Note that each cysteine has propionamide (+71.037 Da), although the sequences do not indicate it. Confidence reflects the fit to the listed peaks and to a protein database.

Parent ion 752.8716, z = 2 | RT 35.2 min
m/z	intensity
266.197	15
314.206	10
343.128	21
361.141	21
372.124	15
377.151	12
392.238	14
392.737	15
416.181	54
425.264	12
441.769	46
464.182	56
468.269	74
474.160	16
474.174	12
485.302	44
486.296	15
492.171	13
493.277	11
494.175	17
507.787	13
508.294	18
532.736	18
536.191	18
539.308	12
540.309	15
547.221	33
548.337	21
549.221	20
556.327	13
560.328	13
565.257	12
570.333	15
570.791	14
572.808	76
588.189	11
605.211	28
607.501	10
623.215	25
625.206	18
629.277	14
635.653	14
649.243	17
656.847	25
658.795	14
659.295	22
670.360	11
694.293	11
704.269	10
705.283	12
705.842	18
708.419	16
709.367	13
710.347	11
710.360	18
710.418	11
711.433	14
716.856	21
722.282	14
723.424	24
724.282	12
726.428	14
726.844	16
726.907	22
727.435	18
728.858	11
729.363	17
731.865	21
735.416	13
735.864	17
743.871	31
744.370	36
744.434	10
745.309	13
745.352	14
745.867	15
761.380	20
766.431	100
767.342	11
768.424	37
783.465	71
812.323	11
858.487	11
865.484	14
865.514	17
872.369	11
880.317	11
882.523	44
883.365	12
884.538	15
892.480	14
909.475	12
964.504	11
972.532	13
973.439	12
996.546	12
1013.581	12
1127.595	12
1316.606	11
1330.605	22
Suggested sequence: SSGEMMVGGLAPGRR
How sure: secure, 99%
Theoretical neutral mass: 1503.7286 Da; Mass error: +0.0 ppm; Explained intensity: 45%; Backbone bonds with an ion: 9 of 14; Organism: Homo sapiens; Specificity: one end was not made by the enzyme
Peaks accounted for: y4 (485.302), y5 (556.327), y7 (726.428), y8 (783.465), y8²⁺ (392.238), y9 (882.523), y9²⁺ (441.769), y10 (1013.581), y11²⁺ (572.808), y14²⁺ (709.367), b4 (361.141), b5 (492.171), b6 (623.215), b7 (722.282), b14 (1330.605), y4-NH3 (468.269), y5-NH3 (539.308), y8-NH3 (766.431), y9-NH3 (865.514), y10-NH3 (996.546), y11-NH3 (1127.595), y13-H2O²⁺ (656.847), b4-H2O (343.128), b5-H2O (474.160), b6-H2O (605.211), b7-H2O (704.269), a5 (464.182), a7 (694.293), precursor-H2O²⁺ (743.871), precursor-NH3²⁺ (744.370)

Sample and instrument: Sample source (organism): Homo sapiens. Digestion was done with trypsin. MS/MS acquired on timsTOF Pro.